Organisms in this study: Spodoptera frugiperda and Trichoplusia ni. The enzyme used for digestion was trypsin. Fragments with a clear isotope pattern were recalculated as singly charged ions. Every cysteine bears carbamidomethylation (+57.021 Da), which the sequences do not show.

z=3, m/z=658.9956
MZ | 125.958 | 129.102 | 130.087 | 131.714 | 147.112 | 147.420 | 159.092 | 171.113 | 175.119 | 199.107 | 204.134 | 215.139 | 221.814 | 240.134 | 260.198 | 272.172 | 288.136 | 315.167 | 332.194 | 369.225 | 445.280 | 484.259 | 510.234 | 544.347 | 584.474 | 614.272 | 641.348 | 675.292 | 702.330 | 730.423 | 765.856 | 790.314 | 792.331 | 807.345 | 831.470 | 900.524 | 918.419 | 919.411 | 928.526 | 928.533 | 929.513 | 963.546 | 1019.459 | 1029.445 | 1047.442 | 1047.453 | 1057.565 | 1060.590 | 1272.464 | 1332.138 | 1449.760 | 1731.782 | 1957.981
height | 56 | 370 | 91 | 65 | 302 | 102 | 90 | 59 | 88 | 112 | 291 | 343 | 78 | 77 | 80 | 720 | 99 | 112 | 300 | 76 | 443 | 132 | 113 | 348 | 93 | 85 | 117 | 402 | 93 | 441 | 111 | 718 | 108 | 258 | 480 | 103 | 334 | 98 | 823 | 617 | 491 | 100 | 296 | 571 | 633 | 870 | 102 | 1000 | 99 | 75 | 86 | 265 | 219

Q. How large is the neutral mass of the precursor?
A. (m/z − 1.00728) × 3 = 1973.965 Da.

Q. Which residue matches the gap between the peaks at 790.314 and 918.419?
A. The spacing comes out at 128.105. That corresponds to lysine (K), residue mass 128.095.

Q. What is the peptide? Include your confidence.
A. MGNRTDDKEPTWVLQGK
Reliability: 99%

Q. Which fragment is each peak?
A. 147.112 (y1+ +K); 204.134 (y2+ +G); 332.194 (y3+ +Q); 445.280 (y4+ +L); 544.347 (y5+ +V); 730.423 (y6+ +W); 831.470 (y7+ +T); 928.526 (y8+ +P); 1057.565 (y9+ +E); 675.292 (b6+); 790.314 (b7+ +D); 918.419 (b8+ +K); 1047.453 (b9+ +E); 765.856 (b13++); 129.102 (y1-H2O+); 130.087 (y1-NH3+); 315.167 (y3-NH3+); 1029.445 (b9-H2O+); 614.272 (b11-H2O++); 1019.459 (a9+); 171.113 (int PT-CO); 199.107 (int PT); 288.136 (int TW); 484.259 (int PTWV); 159.092 (Imm-W)

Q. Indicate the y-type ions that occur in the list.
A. y1, y2, y3, y4, y5, y6, y7, y8 and y9.

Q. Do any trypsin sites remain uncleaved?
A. 2, C-terminal to R4 and K8.

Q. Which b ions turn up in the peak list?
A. b6, b7, b8, b9 and b13.

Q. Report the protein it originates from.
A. RNA polymerase II transcriptional coactivator-like (LOC113502871, A0A7E5WI86, Trichoplusia ni), residues 72 to 88.